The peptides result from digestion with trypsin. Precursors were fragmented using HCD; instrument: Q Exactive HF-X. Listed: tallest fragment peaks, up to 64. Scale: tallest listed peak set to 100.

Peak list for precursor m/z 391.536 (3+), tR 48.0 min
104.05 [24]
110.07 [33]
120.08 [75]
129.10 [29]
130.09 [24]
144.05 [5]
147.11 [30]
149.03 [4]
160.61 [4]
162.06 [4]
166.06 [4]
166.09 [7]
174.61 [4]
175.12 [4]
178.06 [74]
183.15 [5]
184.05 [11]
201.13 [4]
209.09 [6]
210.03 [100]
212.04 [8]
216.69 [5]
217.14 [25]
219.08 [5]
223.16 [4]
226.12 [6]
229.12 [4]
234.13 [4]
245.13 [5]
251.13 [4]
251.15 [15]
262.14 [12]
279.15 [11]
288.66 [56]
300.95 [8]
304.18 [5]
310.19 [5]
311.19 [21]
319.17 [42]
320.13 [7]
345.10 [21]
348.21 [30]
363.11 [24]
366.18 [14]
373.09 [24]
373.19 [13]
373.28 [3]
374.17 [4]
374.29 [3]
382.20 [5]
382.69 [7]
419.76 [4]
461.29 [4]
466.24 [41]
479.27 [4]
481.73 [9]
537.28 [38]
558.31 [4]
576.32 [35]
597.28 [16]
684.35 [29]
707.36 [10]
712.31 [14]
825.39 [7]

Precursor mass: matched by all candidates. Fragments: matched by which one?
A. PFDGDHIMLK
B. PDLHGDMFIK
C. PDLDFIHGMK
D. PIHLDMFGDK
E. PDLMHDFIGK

Answer D: PIHLDMFGDK. b and y ions matched: 2 for A, 1 for B, 1 for C, 14 for D and 1 for E.

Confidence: 99%
Labelled peaks: y1 = 147.11, y2 = 262.14, y3 = 319.17, y4 = 466.24, y5 = 597.28, y6 = 712.31, y7 = 825.39, y8^2+ = 481.73, b3 = 348.21, b3^2+ = 174.61, b4 = 461.29, b5 = 576.32, b5^2+ = 288.66, b6 = 707.36, y1-H2O = 129.10, y1-NH3 = 130.09, b5-H2O = 558.31, a2 = 183.15, int(LD-CO) = 201.13, int(IH-CO) = 223.16, int(LD) = 229.12, int(IH) = 251.15, int(FGD) = 320.13, int(HLD) = 366.18, int(IHLD) = 479.27, imm. M = 104.05, imm. H = 110.07, imm. F = 120.08